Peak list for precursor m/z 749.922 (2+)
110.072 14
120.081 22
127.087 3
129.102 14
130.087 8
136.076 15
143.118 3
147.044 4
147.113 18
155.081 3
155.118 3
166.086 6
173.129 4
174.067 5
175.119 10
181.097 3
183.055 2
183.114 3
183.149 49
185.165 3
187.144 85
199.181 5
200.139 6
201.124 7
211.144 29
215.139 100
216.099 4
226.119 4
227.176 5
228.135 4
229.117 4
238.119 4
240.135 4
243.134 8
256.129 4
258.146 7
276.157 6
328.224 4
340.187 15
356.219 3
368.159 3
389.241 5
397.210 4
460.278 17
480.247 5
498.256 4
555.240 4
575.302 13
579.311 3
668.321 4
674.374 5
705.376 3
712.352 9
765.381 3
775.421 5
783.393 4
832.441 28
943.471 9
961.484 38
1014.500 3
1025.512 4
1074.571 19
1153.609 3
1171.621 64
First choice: TLLPLEGTVDALEK (99%)
PTMs: none | Formula: C67H115N15O23 | Explained intensity: 77% | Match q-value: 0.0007 | Peptide ends: one end was not made by the enzyme | Residues the ladder does not order: T1-L2
Peak identities: 129.102 [y1-H2O] | 130.087 [y1-NH3] | 147.113 [y1] | 173.129 [internal TV-CO] | 183.114 [internal TV-H2O] | 183.149 [internal LP-CO] | 187.144 [a2] | 199.181 [internal LL-CO] | 201.124 [internal TV] | 211.144 [internal LP] | 215.139 [b2] | 227.176 [internal LL] | 243.134 [internal LE] | 258.146 [y2-H2O] | 276.157 [y2] | 328.224 [b3] | 340.187 [internal PLE] | 389.241 [y3] | 397.210 [internal PLEG] | 460.278 [y4] | 498.256 [internal PLEGT] | 575.302 [y5] | 674.374 [y6] | 775.421 [y7] | 832.441 [y8] | 943.471 [y9-H2O] | 961.484 [y9] | 1074.571 [y10] | 1153.609 [y11-H2O] | 1171.621 [y11]

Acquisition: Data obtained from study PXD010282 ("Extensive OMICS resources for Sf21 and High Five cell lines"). The study's record names Spodoptera frugiperda and Trichoplusia ni. Recorded for this sample: strain: Sf21; material: cells; extract: tryptic peptides, high pH reversed-phase prefractionated; method: MaxQuant Andromeda peak list, HCD FTMS. Protease for the digest: trypsin. The peak lists were processed by MaxQuant, which moves fragments of known charge to their 1+ m/z.